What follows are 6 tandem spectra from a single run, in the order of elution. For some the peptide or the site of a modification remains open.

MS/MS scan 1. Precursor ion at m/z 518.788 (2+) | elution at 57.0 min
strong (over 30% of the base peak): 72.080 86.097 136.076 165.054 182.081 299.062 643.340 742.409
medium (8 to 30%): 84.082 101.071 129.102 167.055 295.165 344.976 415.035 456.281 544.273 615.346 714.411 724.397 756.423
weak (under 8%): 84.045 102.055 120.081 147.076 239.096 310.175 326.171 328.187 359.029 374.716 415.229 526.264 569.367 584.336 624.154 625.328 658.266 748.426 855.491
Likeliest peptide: ASQKEVVLY (90%)
From protein: Cytoplasmic tRNA 2-thiolation protein 1 (CTU1, Q7Z7A3)
Location: 216-224
Observed mass: 1035.561 Da
Assignments: 182.08 y1 | 295.17 y2 | 415.23 b4 | 544.27 b5 | 643.34 b6 | 742.41 b7 | 855.49 b8 | 526.26 b5-H2O | 625.33 b6-H2O | 724.40 b7-H2O | 615.35 a6 | 714.41 a7 | 310.18 internal EVV-H2O | 328.19 internal EVV | 456.28 internal KEVV | 72.08 imm. V | 84.05 imm. E-H2O | 84.08 imm. K-NH3 | 86.10 imm. L/I | 101.07 imm. Q | 102.06 imm. E | 136.08 imm. Y

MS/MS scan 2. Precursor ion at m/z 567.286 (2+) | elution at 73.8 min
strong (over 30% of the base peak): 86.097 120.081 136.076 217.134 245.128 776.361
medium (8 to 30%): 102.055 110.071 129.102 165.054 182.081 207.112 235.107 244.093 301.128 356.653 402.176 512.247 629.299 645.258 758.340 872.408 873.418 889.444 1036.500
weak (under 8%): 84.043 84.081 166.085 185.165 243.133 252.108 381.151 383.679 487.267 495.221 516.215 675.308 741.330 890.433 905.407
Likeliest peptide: PFITYHNEL (99%)
From protein: Lysine--tRNA ligase (KARS1, Q15046)
Location: 282-290
Observed mass: 1132.557 Da
Assignments: 512.25 y4 | 675.31 y5 | 776.36 y6 | 889.44 y7 | 1036.50 y8 | 245.13 b2 | 873.42 b7 | 243.13 y2-H2O | 495.22 y4-NH3 | 758.34 y6-H2O | 872.41 y7-NH3 | 217.13 a2 | 244.09 internal NE | 252.11 internal HN | 301.13 internal YH | 381.15 internal HNE | 402.18 internal TYH | 84.04 imm. E-H2O | 86.10 imm. L/I | 102.06 imm. E | 110.07 imm. H | 120.08 imm. F | 136.08 imm. Y

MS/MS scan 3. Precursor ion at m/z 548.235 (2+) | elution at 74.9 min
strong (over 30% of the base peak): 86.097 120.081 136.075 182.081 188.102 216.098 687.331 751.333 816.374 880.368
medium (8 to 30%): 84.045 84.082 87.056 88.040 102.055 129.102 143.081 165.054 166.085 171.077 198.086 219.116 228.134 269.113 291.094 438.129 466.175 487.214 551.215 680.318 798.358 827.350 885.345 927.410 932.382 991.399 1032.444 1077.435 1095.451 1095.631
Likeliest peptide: not identified
Observed mass: 1094.455 Da

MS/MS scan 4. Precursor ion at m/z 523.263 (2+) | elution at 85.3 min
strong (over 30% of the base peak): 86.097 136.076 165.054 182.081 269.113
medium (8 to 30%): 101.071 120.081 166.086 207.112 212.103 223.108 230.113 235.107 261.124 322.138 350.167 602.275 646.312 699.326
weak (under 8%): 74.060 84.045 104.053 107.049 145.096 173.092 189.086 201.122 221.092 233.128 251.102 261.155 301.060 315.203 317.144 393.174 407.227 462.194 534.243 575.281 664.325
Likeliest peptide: ASAITGYLSY (90%)
From protein: Torsin-1B (TOR1B, O14657)
Location: 37-46
Observed mass: 1044.511 Da
Assignments: 182.08 y1 | 269.11 y2 | 602.28 y5 | 230.11 b3 | 664.33 b7 | 251.10 y2-H2O | 212.10 b3-H2O | 646.31 b7-H2O | 201.12 internal LS | 221.09 internal GY | 322.14 internal TGY | 74.06 imm. T | 86.10 imm. L/I | 136.08 imm. Y

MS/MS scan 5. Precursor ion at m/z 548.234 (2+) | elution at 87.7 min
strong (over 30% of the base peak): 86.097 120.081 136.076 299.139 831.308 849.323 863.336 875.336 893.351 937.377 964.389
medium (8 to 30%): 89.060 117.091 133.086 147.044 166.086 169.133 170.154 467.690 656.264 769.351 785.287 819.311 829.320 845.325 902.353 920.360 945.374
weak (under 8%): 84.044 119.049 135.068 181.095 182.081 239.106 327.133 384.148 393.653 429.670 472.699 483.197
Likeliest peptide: unidentified
Observed mass: 1094.453 Da

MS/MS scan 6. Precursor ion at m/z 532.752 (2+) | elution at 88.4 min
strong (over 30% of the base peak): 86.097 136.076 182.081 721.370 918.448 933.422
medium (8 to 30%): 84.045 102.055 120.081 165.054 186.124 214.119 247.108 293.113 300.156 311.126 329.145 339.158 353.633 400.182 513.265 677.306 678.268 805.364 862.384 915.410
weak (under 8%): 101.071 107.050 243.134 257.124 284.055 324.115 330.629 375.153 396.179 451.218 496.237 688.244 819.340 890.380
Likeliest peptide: not identified
Observed mass: 1063.489 Da

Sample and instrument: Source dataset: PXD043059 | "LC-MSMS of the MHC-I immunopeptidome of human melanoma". Origin (species): Homo sapiens. Sample conditions: extract: MHC class I immunoprecipitated peptides. Was there a digestion step? No, the peptides were measured without protease treatment. Mass spectrometer used: orbitrap.